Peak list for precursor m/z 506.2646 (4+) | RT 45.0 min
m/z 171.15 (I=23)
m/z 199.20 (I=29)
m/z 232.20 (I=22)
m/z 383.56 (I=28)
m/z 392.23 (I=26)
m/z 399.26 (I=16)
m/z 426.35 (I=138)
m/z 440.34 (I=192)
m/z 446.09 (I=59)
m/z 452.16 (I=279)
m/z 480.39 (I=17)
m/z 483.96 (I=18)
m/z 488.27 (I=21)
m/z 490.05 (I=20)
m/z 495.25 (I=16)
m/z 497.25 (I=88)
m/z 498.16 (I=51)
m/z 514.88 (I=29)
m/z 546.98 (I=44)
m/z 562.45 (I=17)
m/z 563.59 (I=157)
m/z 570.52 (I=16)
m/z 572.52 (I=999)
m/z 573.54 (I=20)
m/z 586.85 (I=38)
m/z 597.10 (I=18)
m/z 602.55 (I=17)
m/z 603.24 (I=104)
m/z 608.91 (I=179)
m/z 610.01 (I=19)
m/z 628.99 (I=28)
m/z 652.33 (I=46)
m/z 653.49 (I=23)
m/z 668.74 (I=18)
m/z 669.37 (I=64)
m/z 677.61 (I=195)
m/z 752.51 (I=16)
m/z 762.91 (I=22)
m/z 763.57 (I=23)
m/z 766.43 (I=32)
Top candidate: VVDALGNPIDGRGPVNTDGR 0.99
PTMs: none
Precursor mass error: +0.1 ppm
Bonds covered: 7 of 19
Observed mass: 2021.029 Da
Order taken from the database: D3-L5, G6-N7, G11-D18, G19-R20
Annotation: 171.15: a2; 199.20: b2; 232.20: y2; 440.34: b9++; 452.16: y13+++; 514.88: y10++; 572.52: y11++; 608.91: y18+++; 628.99: y12++; 652.33: b7-NH3; 653.49: b7-NH3 isotope; 669.37: b7; 677.61: y13++; 762.91: y15++; 766.43: b8

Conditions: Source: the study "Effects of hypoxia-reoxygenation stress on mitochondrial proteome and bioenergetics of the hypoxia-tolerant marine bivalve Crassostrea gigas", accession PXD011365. Sampled organism(s): Magallana gigas. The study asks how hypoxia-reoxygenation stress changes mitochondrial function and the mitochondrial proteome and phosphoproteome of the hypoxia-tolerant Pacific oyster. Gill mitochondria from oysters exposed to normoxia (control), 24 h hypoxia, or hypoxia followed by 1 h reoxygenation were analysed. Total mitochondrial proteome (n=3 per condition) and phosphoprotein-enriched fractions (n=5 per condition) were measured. Sample conditions: material: gill mitochondria. Protease: trypsin. Fragmentation = CID. MS2 resolution: low (0.5 m/z tolerance).